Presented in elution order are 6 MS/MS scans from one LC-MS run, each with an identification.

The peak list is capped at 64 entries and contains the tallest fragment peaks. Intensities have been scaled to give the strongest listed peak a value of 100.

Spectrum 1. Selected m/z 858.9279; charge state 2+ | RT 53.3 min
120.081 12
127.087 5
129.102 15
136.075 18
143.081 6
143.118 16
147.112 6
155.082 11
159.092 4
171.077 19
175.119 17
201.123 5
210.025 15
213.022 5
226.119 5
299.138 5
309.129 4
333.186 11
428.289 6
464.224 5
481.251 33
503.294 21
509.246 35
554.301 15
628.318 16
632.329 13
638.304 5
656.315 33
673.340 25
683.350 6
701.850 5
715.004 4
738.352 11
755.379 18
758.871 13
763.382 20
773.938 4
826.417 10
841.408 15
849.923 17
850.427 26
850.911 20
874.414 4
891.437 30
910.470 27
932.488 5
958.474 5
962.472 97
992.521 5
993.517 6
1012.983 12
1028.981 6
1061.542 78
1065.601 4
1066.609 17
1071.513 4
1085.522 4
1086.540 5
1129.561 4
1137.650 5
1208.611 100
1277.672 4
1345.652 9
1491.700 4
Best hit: LSNGHFVAQMEGLGTR
Reliability: near certain
Interpreted peaks:
120.081 12 Imm-F
127.087 5 none
129.102 15 none
136.075 18 none
143.081 6 none
143.118 16 none
147.112 6 none
155.082 11 none
159.092 4 none
171.077 19 none
175.119 17 y1
201.123 5 b2
210.025 15 none
213.022 5 none
226.119 5 none
299.138 5 none
309.129 4 internal NGH
333.186 11 y3
428.289 6 none
464.224 5 none
481.251 33 a5
503.294 21 y5
509.246 35 b5
554.301 15 none
628.318 16 a6
632.329 13 y6
638.304 5 b6-H2O
656.315 33 b6
673.340 25 y12(2+)
683.350 6 none
701.850 5 y13(2+)
715.004 4 none
738.352 11 b7-NH3
755.379 18 b7
758.871 13 y14(2+)
763.382 20 y7
773.938 4 none
826.417 10 b8
841.408 15 none
849.923 17 precursor-H2O(2+)
850.427 26 precursor-NH3(2+)
850.911 20 none
874.414 4 y8-NH3
891.437 30 y8
910.470 27 none
932.488 5 none
958.474 5 none
962.472 97 y9
992.521 5 none
993.517 6 none
1012.983 12 none
1028.981 6 none
1061.542 78 y10
1065.601 4 none
1066.609 17 none
1071.513 4 none
1085.522 4 b10
1086.540 5 none
1129.561 4 none
1137.650 5 none
1208.611 100 y11
1277.672 4 none
1345.652 9 y12
1491.700 4 none

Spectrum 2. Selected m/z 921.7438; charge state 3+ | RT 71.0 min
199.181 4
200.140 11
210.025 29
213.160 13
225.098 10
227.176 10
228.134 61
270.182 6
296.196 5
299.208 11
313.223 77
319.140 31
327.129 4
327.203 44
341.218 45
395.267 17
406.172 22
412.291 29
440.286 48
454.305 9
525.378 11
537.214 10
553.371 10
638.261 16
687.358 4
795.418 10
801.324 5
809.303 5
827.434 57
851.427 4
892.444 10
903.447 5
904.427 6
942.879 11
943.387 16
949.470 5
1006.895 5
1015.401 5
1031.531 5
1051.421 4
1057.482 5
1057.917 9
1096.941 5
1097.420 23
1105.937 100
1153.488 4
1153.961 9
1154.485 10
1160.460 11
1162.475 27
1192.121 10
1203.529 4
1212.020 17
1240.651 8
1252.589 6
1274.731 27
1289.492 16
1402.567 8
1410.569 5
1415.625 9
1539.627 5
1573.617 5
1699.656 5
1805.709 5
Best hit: LGGIVLPNDGQC(cam)HLENNMYTMSHY
Reliability: very likely
Interpreted peaks:
199.181 4 none
200.140 11 a3
210.025 29 none
213.160 13 internal IV
225.098 10 internal SH
227.176 10 none
228.134 61 b3
270.182 6 internal GIV
296.196 5 none
299.208 11 none
313.223 77 a4
319.140 31 y2
327.129 4 internal PND
327.203 44 internal GGIV
341.218 45 b4
395.267 17 none
406.172 22 y3
412.291 29 a5
440.286 48 b5
454.305 9 none
525.378 11 a6
537.214 10 y4
553.371 10 b6
638.261 16 y5
687.358 4 none
795.418 10 none
801.324 5 y6
809.303 5 none
827.434 57 none
851.427 4 none
892.444 10 none
903.447 5 none
904.427 6 none
942.879 11 y15(2+)
943.387 16 y15(2+) iso1
949.470 5 none
1006.895 5 none
1015.401 5 none
1031.531 5 none
1051.421 4 none
1057.482 5 none
1057.917 9 none
1096.941 5 y18-H2O(2+)
1097.420 23 y18-NH3(2+)
1105.937 100 y18(2+)
1153.488 4 none
1153.961 9 y19-NH3(2+)
1154.485 10 none
1160.460 11 y9
1162.475 27 y19(2+)
1192.121 10 none
1203.529 4 none
1212.020 17 y20(2+)
1240.651 8 none
1252.589 6 none
1274.731 27 none
1289.492 16 y10
1402.567 8 y11
1410.569 5 none
1415.625 9 none
1539.627 5 y12
1573.617 5 none
1699.656 5 y13
1805.709 5 none

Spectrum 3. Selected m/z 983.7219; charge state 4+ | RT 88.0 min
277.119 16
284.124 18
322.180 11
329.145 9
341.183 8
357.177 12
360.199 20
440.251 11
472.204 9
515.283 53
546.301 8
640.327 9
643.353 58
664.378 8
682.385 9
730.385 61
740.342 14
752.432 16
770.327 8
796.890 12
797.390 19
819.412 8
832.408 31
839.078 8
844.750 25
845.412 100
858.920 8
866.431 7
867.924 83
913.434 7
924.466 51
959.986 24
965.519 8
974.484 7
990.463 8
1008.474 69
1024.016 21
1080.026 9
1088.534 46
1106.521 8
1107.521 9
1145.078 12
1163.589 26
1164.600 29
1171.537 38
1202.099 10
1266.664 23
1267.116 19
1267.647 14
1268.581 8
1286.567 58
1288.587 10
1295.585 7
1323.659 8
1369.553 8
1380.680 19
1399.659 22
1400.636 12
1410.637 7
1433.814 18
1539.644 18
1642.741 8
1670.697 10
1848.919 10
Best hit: ESDLAAHQDRVEQIAAIAQELNELDYYDSPSVNAR selected as M+1
Reliability: very likely
Other candidates: ESDLAAHQDRVEQIAAIAQELN(deam)ELDYYDSPSVNAR - long shot
Interpreted peaks, taking the likeliest candidate:
277.119 16 none
284.124 18 none
322.180 11 y6(2+)
329.145 9 internal AQE
341.183 8 none
357.177 12 internal VEQ
360.199 20 y3
440.251 11 none
472.204 9 internal NELD
515.283 53 none
546.301 8 y5
640.327 9 b18(3+)
643.353 58 y6
664.378 8 none
682.385 9 none
730.385 61 y7
740.342 14 b13(2+)
752.432 16 none
770.327 8 none
796.890 12 b14(2+)
797.390 19 b14(2+) iso1
819.412 8 none
832.408 31 b15(2+)
839.078 8 none
844.750 25 b23(3+)
845.412 100 y8
858.920 8 b16-H2O(2+)
866.431 7 none
867.924 83 b16(2+)
913.434 7 none
924.466 51 b17(2+)
959.986 24 b18(2+)
965.519 8 none
974.484 7 none
990.463 8 y9-H2O
1008.474 69 y9
1024.016 21 b19(2+)
1080.026 9 b20-NH3(2+)
1088.534 46 b20(2+)
1106.521 8 none
1107.521 9 none
1145.078 12 b21(2+)
1163.589 26 none
1164.600 29 none
1171.537 38 y10
1202.099 10 b22(2+)
1266.664 23 none
1267.116 19 none
1267.647 14 none
1268.581 8 none
1286.567 58 y11
1288.587 10 none
1295.585 7 none
1323.659 8 none
1369.553 8 none
1380.680 19 b25(2+)
1399.659 22 y12
1400.636 12 none
1410.637 7 none
1433.814 18 none
1539.644 18 none
1642.741 8 y14
1670.697 10 none
1848.919 10 none

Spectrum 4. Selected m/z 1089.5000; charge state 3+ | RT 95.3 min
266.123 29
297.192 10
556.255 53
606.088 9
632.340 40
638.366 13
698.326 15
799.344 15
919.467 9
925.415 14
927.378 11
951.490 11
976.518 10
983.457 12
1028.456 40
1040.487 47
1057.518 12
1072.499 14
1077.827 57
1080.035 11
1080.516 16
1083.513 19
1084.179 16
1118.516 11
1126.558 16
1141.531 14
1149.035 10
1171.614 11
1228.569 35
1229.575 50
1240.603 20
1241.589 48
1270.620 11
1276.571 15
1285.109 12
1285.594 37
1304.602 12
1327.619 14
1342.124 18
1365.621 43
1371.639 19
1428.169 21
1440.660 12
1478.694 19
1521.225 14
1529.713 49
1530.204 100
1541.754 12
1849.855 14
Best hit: AHGFGN(deam)ISGEFWLGNEALHSLTQAGDYSMR
Reliability: very likely
Interpreted peaks:
266.123 29 b3
297.192 10 none
556.255 53 y4
606.088 9 none
632.340 40 none
638.366 13 none
698.326 15 b7
799.344 15 y7
919.467 9 none
925.415 14 y17(2+)
927.378 11 none
951.490 11 none
976.518 10 none
983.457 12 none
1028.456 40 y9
1040.487 47 none
1057.518 12 none
1072.499 14 none
1077.827 57 none
1080.035 11 none
1080.516 16 none
1083.513 19 precursor-H2O(3+)
1084.179 16 none
1118.516 11 none
1126.558 16 none
1141.531 14 y10
1149.035 10 none
1171.614 11 none
1228.569 35 y11
1229.575 50 y11 iso1
1240.603 20 none
1241.589 48 y22(2+)
1270.620 11 none
1276.571 15 y23-NH3(2+)
1285.109 12 y23(2+)
1285.594 37 none
1304.602 12 none
1327.619 14 none
1342.124 18 none
1365.621 43 y12
1371.639 19 none
1428.169 21 none
1440.660 12 none
1478.694 19 y13
1521.225 14 none
1529.713 49 y28(2+)
1530.204 100 y28(2+) iso1
1541.754 12 none
1849.855 14 y17

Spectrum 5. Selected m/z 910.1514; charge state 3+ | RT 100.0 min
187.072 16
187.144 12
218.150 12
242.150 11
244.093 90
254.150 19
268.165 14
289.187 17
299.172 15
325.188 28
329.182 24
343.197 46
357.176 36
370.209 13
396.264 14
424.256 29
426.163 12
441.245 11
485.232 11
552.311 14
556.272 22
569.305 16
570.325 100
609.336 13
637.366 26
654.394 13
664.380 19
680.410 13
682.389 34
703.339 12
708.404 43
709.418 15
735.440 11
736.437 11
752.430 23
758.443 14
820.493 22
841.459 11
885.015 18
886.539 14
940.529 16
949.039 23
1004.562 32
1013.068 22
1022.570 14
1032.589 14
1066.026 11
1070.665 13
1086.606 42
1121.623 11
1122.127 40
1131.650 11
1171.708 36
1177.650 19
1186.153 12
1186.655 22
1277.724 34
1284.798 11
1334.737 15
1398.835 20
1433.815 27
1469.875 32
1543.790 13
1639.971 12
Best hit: DAGLQAFQQEGIANITALKDQLLAAK selected as M+1
Reliability: very likely
Interpreted peaks:
187.072 16 b2
187.144 12 none
218.150 12 y2
242.150 11 internal LQ
244.093 90 b3
254.150 19 none
268.165 14 none
289.187 17 y3
299.172 15 internal GLQ
325.188 28 none
329.182 24 a4
343.197 46 none
357.176 36 b4
370.209 13 internal AGLQ
396.264 14 none
424.256 29 none
426.163 12 none
441.245 11 none
485.232 11 b5
552.311 14 none
556.272 22 b6
569.305 16 none
570.325 100 none
609.336 13 none
637.366 26 none
654.394 13 none
664.380 19 none
680.410 13 none
682.389 34 none
703.339 12 b7
708.404 43 none
709.418 15 none
735.440 11 y14(2+)
736.437 11 none
752.430 23 none
758.443 14 y7
820.493 22 y16(2+)
841.459 11 none
885.015 18 y17(2+)
886.539 14 y8
940.529 16 y18-NH3(2+)
949.039 23 y18(2+)
1004.562 32 y19-NH3(2+)
1013.068 22 y19(2+)
1022.570 14 none
1032.589 14 none
1066.026 11 none
1070.665 13 y10
1086.606 42 y20(2+)
1121.623 11 none
1122.127 40 y21(2+)
1131.650 11 none
1171.708 36 y11
1177.650 19 y22-NH3(2+)
1186.153 12 y22(2+)
1186.655 22 y22(2+) iso1
1277.724 34 none
1284.798 11 y12
1334.737 15 none
1398.835 20 y13
1433.815 27 none
1469.875 32 y14
1543.790 13 none
1639.971 12 y16

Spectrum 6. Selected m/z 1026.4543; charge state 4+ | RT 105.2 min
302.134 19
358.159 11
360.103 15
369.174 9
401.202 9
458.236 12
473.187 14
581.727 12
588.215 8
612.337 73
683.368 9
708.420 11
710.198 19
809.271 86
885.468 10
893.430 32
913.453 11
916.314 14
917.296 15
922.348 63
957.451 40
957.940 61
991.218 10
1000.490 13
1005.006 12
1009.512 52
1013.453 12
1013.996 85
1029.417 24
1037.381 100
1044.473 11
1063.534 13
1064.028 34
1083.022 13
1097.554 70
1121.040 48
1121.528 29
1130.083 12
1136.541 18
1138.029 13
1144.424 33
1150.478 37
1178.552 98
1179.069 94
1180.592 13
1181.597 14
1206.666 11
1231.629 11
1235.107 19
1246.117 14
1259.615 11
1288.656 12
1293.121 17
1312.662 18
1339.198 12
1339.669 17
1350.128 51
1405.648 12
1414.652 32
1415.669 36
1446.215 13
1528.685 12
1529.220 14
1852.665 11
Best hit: (carb)-HDGHDDDVIDIEDDLDDVIEEVEDSKPDTTAPPSSPK
Reliability: very likely
Interpreted peaks:
302.134 19 none
358.159 11 internal DIE
360.103 15 internal EDD
369.174 9 none
401.202 9 y4-NH3
458.236 12 none
473.187 14 internal DIED
581.727 12 b10(2+)
588.215 8 none
612.337 73 y6
683.368 9 y7
708.420 11 none
710.198 19 none
809.271 86 none
885.468 10 y9
893.430 32 none
913.453 11 none
916.314 14 b8-H2O
917.296 15 none
922.348 63 none
957.451 40 y18(2+)
957.940 61 none
991.218 10 none
1000.490 13 y10
1005.006 12 y19-H2O(2+)
1009.512 52 none
1013.453 12 none
1013.996 85 y19(2+)
1029.417 24 b9-H2O
1037.381 100 none
1044.473 11 none
1063.534 13 y20(2+)
1064.028 34 none
1083.022 13 none
1097.554 70 y11
1121.040 48 y21(2+)
1121.528 29 none
1130.083 12 none
1136.541 18 none
1138.029 13 none
1144.424 33 b10-H2O
1150.478 37 none
1178.552 98 y22(2+)
1179.069 94 none
1180.592 13 none
1181.597 14 none
1206.666 11 none
1231.629 11 none
1235.107 19 y23(2+)
1246.117 14 none
1259.615 11 none
1288.656 12 none
1293.121 17 none
1312.662 18 y13
1339.198 12 none
1339.669 17 none
1350.128 51 y25(2+)
1405.648 12 y26-H2O(2+)
1414.652 32 y26(2+)
1415.669 36 none
1446.215 13 none
1528.685 12 y28(2+)
1529.220 14 none
1852.665 11 none

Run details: organism=Homo sapiens. The sample: material: lung tissue; clinical group: adjacent non-malignant lung tissue; method: nanoLC-MS/MS, Q Exactive Plus, data-dependent, label-free. How were the ions fragmented? By HCD.